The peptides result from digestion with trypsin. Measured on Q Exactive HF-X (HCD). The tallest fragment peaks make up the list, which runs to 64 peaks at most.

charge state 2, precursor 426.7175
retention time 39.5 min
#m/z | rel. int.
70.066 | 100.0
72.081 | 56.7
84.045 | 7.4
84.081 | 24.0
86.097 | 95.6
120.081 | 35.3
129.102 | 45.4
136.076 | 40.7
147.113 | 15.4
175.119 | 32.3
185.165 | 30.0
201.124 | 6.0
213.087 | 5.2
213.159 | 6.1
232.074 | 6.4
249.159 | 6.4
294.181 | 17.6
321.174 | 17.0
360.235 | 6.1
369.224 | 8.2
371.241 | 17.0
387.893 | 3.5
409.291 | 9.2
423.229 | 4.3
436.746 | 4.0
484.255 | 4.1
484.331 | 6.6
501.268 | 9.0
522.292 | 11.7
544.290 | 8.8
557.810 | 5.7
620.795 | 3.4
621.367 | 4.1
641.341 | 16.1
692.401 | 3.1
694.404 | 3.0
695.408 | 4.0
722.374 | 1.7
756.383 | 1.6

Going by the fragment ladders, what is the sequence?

The uncharged mass of the precursor at m/z 426.7175 (2+) is 851.420 Da.

y ladder (C-terminus first), start = water + proton (19.018):
y1 147.113: +128.095 = K
y2 294.181: +147.068 = F
y3 423.229: +129.048 = E
y4 522.292: +99.063 = V
y5 621.367: +99.075 = V
y6 692.401: +71.034 = A
Subtracting the last y ion from MH+: 160.03 = a gap consistent with C + G

These singly charged ions give only part of the sequence: {160.03}AVVEFK.

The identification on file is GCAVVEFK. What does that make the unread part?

Gap 160.03 -> GC (160.031)
The whole peptide comes to 851.421 Da, against 851.420 measured.

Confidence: 0.99
Fragment assignments:
y1: 147.113
y2: 294.181
y3: 423.229
y4: 522.292
y5: 621.367
y6: 692.401
b3: 232.074
y1-H2O: 129.102
immonium V: 72.081
immonium E-H2O: 84.045
immonium K-NH3: 84.081
immonium F: 120.081